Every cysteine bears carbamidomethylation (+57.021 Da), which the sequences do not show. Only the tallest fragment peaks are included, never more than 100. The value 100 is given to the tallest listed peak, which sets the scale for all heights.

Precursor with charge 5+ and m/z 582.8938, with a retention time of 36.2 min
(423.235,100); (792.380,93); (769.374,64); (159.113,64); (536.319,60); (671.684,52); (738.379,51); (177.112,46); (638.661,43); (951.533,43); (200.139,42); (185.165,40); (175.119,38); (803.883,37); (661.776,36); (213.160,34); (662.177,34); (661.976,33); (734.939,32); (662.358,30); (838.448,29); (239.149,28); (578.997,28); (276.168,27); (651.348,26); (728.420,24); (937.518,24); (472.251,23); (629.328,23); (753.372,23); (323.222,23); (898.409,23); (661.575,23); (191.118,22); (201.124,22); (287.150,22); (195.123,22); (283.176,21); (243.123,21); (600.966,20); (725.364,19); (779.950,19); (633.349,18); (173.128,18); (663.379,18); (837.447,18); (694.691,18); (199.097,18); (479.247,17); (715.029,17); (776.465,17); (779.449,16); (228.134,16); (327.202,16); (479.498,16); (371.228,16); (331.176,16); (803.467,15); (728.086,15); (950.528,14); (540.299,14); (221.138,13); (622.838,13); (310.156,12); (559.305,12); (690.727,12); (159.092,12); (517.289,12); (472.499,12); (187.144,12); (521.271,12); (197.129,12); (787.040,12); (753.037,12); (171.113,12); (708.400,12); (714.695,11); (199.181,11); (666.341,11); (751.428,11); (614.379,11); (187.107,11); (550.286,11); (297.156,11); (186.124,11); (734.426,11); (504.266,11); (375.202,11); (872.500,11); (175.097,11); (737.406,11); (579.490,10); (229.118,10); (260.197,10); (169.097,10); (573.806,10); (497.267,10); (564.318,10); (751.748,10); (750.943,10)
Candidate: NRVFHDFRQGLCRNLVCSDLFTR
Conf.: almost certain
Chemical formula: C125H196N42O35S2
Monoisotopic mass: 2909.4290 Da
Share of listed intensity explained: 31%
Bonds covered: 12 of 22
Measured neutral mass: 2909.433 Da
Interpreted peaks:
m/z 175.12: y1
m/z 276.17: y2
m/z 327.20: internal-NLV
m/z 423.24: y3
m/z 517.29: b4
m/z 536.32: y4
m/z 579.49: p-NH3^5
m/z 600.97: b14+++
m/z 638.66: b15+++
m/z 651.35: y5
m/z 671.68: b16+++
m/z 714.70: y17+++
m/z 715.03: y17+++ isotope
m/z 738.38: y6
m/z 753.04: y18+++
m/z 753.37: y18+++ isotope
m/z 769.37: b6
m/z 792.38: b19+++
m/z 898.41: y7

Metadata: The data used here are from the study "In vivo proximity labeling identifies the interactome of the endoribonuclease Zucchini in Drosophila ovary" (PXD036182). The sample comes from Drosophila melanogaster. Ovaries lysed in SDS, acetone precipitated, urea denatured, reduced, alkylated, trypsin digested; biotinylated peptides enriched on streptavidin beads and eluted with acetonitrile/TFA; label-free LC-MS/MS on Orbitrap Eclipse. The sample: material: ovary; genotype: transgenic Zucchini-TurboID; treatment: bait: Zucchini-TurboID; extract: streptavidin-enriched biotinylated peptides. Enzyme used for proteolysis: trypsin. Fragment spectra were generated by HCD and measured on Orbitrap Eclipse.